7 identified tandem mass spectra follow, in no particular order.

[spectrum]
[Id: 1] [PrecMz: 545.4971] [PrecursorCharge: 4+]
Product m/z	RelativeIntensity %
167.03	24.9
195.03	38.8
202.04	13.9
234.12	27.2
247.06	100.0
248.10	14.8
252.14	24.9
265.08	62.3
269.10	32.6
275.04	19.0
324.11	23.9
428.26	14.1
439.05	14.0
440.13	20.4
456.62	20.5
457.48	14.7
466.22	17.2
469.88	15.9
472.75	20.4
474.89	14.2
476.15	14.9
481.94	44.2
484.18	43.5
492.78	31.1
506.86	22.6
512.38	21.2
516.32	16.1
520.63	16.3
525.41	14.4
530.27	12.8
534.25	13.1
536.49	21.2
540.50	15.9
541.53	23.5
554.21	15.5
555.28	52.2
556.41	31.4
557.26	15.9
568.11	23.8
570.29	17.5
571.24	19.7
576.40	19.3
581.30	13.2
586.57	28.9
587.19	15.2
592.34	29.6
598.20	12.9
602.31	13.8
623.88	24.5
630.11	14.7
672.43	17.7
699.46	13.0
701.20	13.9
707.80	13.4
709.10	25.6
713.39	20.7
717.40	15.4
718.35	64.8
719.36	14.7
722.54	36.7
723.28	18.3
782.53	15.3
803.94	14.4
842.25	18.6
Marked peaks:
269.10 → y2 +NK[+8.0142]
484.18 → y4 +SQ
555.28 → y5 +A
718.35 → y6 +Y
592.34 → y11²⁺
782.53 → y14²⁺ +EDK[+8.0142]
534.25 → b9²⁺
252.14 → y2-NH3
466.22 → y4-H2O
275.04 → b2-H2O
598.20 → b5-H2O
722.54 → b13-H2O²⁺
265.08 → a2
719.36 → y6 M+1
Best hit: EYEGHEDK[+8.0142]AAEGHYASQNK[+8.0142]
Reliability: high, 99%
Next best: none found
Calculated mass: 2177.9585 Da

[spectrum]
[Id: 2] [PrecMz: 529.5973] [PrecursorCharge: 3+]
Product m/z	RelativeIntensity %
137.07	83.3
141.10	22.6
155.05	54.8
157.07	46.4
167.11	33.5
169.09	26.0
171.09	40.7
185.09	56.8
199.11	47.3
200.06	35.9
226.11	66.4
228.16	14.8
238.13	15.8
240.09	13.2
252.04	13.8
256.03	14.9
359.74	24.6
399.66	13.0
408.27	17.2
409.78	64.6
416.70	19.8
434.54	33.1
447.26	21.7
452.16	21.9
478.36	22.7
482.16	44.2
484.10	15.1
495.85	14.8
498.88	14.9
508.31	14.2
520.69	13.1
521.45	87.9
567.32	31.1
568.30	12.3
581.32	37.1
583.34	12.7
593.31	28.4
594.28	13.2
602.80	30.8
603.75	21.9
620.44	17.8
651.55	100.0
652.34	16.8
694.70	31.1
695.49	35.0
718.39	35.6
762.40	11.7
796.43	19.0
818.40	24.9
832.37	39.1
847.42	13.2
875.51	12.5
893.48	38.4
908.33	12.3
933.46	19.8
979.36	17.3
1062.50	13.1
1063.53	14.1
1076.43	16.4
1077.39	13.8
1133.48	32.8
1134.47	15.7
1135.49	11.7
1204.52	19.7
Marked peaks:
155.05 → y1 +K[+8.0142]
226.11 → y2 +A
452.16 → y4 +PE
581.32 → y5 +E
818.40 → y7 +AR[+10.0083]
409.78 → y7²⁺
933.46 → y8 +D
1062.50 → y9 +E
1133.48 → y10 +A
567.32 → y10²⁺
1204.52 → y11 +A
602.80 → y11²⁺
651.55 → y12²⁺ +P
434.54 → y12³⁺
694.70 → y13²⁺ +S
199.11 → b2 +TP
137.07 → y1-H2O
171.09 → a2
1134.47 → y10 M+1
Best hit: TPSPAAEDAR[+10.0083]EPEAK[+8.0142]
Reliability: high, 99%
Next best: none found
Calculated mass: 1585.7703 Da

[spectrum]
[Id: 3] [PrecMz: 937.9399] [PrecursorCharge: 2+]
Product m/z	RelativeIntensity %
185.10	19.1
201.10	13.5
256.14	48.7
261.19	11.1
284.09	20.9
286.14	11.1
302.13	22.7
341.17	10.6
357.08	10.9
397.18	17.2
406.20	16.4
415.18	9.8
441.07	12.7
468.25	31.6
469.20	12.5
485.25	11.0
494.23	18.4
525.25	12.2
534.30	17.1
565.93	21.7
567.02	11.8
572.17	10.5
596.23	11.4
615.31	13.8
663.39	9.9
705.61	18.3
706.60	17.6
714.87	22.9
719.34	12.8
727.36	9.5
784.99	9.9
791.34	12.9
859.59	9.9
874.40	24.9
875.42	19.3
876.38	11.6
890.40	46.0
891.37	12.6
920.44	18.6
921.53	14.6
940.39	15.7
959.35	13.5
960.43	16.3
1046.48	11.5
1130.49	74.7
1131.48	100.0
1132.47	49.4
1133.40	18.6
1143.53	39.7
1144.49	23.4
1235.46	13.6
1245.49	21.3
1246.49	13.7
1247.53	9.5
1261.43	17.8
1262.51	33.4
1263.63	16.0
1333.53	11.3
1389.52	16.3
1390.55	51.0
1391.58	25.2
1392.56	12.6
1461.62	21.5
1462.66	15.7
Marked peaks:
185.10 → y1 +R[+10.0083]
256.14 → y2 +A
468.25 → y4 +PD
719.34 → y7 +GGH
1130.49 → y11
565.93 → y11²⁺
1261.43 → y12 +M
201.10 → b2 +AE
302.13 → b3 +T
415.18 → b4 +L
284.09 → b3-H2O
397.18 → b4-H2O
525.25 → b6-H2O
596.23 → b7-H2O
727.36 → b8-H2O
1390.55 → b15-NH3
1389.52 → y14 or b15-H2O
469.20 → y4 M+1
1391.58 → b15-NH3 M+1
Best hit: AETLAGAMPNEAGGHPDAR[+10.0083]
Reliability: high, 99%
Next best: none found
Calculated mass: 1873.8616 Da

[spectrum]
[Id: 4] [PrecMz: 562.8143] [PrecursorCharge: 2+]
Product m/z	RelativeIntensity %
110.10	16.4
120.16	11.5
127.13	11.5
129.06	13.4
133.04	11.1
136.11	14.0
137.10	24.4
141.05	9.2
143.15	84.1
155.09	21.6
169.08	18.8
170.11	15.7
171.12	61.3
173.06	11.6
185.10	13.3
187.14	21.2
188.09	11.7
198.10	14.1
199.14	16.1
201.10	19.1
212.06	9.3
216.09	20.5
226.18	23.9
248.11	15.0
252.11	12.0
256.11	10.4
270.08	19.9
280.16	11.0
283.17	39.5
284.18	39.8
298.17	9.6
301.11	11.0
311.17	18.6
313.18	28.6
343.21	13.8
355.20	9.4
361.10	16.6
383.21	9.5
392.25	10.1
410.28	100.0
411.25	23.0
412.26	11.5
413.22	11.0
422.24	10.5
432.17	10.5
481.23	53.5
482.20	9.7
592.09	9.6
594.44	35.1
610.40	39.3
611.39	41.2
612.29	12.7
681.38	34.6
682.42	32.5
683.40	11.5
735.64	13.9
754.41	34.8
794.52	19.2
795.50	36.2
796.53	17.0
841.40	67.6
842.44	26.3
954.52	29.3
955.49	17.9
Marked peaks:
155.09 → y1 +K[+8.0142]
226.18 → y2 +A
313.18 → y3 +S
410.28 → y4 +P
481.23 → y5 +A
594.44 → y6 +I
754.41 → y7 +C[+57.0215]
841.40 → y8 +S
954.52 → y9 +L
171.12 → b2 +AV
284.18 → b3 +L
137.10 → y1-H2O
392.25 → y4-H2O
794.52 → b8-H2O
143.15 → a2
343.21 → a4
411.25 → y4 M+1
482.20 → y5 M+1
842.44 → y8 M+1
955.49 → y9 M+1
Best hit: AVLSC[+57.0215]IAPSAK[+8.0142]
Reliability: high, 99%
Next best: none found
Calculated mass: 1123.6151 Da

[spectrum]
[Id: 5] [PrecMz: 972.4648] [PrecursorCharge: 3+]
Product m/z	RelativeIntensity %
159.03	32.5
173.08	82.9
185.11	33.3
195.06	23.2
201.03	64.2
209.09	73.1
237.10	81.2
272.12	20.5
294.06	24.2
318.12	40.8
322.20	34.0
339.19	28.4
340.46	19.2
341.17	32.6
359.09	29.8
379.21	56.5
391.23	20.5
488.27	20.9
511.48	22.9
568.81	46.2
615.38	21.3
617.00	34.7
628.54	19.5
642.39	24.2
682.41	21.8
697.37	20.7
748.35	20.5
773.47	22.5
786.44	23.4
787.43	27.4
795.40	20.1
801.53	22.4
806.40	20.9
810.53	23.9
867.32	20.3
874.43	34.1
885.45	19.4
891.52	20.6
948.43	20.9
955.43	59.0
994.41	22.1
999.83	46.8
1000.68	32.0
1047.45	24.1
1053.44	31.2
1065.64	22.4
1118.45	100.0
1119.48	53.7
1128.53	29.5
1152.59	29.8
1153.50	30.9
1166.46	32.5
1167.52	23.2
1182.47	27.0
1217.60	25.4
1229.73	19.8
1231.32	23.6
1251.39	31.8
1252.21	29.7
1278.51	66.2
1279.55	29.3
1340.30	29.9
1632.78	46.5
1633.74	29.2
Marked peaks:
185.11 → y1 +R[+10.0083]
787.43 → y9
874.43 → y10 +S
1118.45 → y12 +PF
1278.51 → y13 +C[+57.0215]
1632.78 → y17
1166.46 → y23²⁺
1340.30 → y26²⁺ +VFT
237.10 → b2 +HV
885.45 → b8
568.81 → b10²⁺ +HN
642.39 → b11²⁺ +F
948.43 → b17²⁺
318.12 → b3-H2O
810.53 → b15-H2O²⁺
209.09 → a2
867.32 → b8-H2O or b25-H2O³⁺
1119.48 → y12 M+1
1279.55 → y13 M+1
1633.74 → y17 M+1
Best hit: HVVFTAETHNFPTGVC[+57.0215]PFSGATTGTGGR[+10.0083]
Reliability: high, 99%
Next best: none found
Calculated mass: 2914.3696 Da

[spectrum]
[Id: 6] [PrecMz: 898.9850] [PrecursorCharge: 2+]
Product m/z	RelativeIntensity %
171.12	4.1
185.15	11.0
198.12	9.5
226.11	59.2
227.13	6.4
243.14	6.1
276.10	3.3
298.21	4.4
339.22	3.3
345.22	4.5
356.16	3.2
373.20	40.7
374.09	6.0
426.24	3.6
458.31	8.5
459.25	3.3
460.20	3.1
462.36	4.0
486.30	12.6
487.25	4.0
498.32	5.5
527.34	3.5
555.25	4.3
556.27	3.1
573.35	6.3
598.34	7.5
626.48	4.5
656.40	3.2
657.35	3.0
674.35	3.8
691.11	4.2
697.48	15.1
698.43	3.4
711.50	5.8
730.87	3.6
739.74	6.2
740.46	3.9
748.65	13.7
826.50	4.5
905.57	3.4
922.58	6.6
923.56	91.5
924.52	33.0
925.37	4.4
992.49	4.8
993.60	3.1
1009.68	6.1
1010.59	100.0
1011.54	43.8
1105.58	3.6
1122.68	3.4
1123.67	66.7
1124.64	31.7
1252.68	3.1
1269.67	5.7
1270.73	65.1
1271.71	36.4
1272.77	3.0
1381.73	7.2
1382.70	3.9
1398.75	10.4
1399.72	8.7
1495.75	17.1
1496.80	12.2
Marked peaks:
185.15 → y1 +R[+10.0083]
298.21 → y2 +L
498.32 → y4 +SL
626.48 → y5 +Q
697.48 → y6 +A
826.50 → y7 +E
923.56 → y8 +P
462.36 → y8²⁺
1010.59 → y9 +S
1123.67 → y10 +L
1270.73 → y11 +F
1398.75 → y12 +Q
1495.75 → y13 +P
748.65 → y13²⁺
171.12 → b2 +LG
527.34 → b5 +MPQ
674.35 → b6 +F
905.57 → y8-H2O
992.49 → y9-H2O
1105.58 → y10-H2O
1252.68 → y11-H2O
1381.73 → y12-NH3
656.40 → b6-H2O
698.43 → y6 M+1
924.52 → y8 M+1
1011.54 → y9 M+1
1124.64 → y10 M+1
1271.71 → y11 M+1
1382.70 → y12-NH3 M+1
1399.72 → y12 M+1
1496.80 → y13 M+1
Best hit: LGMPQFLSPEAQSLLR[+10.0083]
Reliability: high, 99%
Next best: none found
Calculated mass: 1795.9530 Da

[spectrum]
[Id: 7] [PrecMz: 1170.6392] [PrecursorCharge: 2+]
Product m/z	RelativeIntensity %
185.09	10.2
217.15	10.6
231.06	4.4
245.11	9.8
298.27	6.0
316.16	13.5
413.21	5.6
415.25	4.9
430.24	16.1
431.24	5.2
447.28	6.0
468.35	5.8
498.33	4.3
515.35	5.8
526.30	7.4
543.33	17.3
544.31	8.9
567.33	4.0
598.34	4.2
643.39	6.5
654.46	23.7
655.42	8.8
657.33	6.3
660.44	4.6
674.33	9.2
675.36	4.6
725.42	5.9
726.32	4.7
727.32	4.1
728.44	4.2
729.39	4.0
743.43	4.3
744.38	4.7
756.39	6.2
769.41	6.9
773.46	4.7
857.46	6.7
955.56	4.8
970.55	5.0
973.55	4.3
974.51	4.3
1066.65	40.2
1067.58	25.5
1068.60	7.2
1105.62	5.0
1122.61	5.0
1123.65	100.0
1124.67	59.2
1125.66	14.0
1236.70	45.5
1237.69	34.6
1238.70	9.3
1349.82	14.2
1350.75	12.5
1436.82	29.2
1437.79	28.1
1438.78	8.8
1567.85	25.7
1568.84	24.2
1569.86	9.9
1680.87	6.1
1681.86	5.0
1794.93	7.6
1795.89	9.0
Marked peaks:
185.09 → y1 +R[+10.0083]
298.27 → y2 +L
468.35 → y4 +AV
567.33 → y5 +V
654.46 → y6 +S
769.41 → y7 +D
1066.65 → y10 +PSI
1123.65 → y11 +G
1236.70 → y12 +L
1349.82 → y13 +L
1436.82 → y14 +S
1567.85 → y15 +M
1680.87 → y16 +L
1794.93 → y17 +N
231.06 → b2 +VM
660.44 → b6
773.46 → b7 +L
1105.62 → y11-H2O
643.39 → b6-NH3
756.39 → b7-NH3
973.55 → b9-H2O
447.28 → a4
655.42 → y6 M+1
1067.58 → y10 M+1
1124.67 → y11 M+1
1237.69 → y12 M+1
1350.75 → y13 M+1
1437.79 → y14 M+1
1568.84 → y15 M+1
1681.86 → y16 M+1
1795.89 → y17 M+1
Best hit: VMPFANLMSLLGPSIDSVAVLR[+10.0083]
Reliability: high, 99%
Next best: none found
Calculated mass: 2339.2621 Da

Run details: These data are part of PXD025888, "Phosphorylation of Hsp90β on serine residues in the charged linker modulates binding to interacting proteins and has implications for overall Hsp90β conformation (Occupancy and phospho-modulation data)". This one is from Homo sapiens. MS used: Orbitrap Fusion. MS2 resolution: low (0.5 m/z tolerance).